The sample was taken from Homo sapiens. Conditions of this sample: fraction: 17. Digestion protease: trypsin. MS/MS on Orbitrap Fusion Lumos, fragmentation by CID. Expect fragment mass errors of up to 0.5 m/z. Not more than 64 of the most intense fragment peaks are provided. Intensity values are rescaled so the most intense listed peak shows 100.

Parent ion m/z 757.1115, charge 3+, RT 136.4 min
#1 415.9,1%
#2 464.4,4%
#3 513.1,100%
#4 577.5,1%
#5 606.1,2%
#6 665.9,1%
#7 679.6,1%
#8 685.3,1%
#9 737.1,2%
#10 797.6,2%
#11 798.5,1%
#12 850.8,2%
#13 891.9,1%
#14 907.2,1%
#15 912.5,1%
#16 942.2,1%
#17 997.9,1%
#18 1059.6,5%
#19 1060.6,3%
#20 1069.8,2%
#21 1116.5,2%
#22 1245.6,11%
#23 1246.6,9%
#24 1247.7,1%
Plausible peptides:
1. [Acetyl]-STLLLNLDFGEPPPK[TMT6plex]K[TMT6plex]	very high
Formula: C100[13C]8H175N21[15N]2O29
Calculated monoisotopic mass: 2268.3135 Da
Error: -0.4 ppm
Explained intensity: 88%
Backbone bonds with an ion: 5 of 15
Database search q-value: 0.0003
From protein: Interferon-stimulated 20 kDa exonuclease-like 2 (ISG20L2, Q9H9L3)
Species: Homo sapiens
Peak annotations: 464.4: y4^2 | 513.1: y5^2 | 737.1: y9^2 | 797.6: b7 | 798.5: b7+i | 912.5: b8 | 1059.6: b9 | 1060.6: b9+i | 1245.6: b11 | 1246.6: b11+i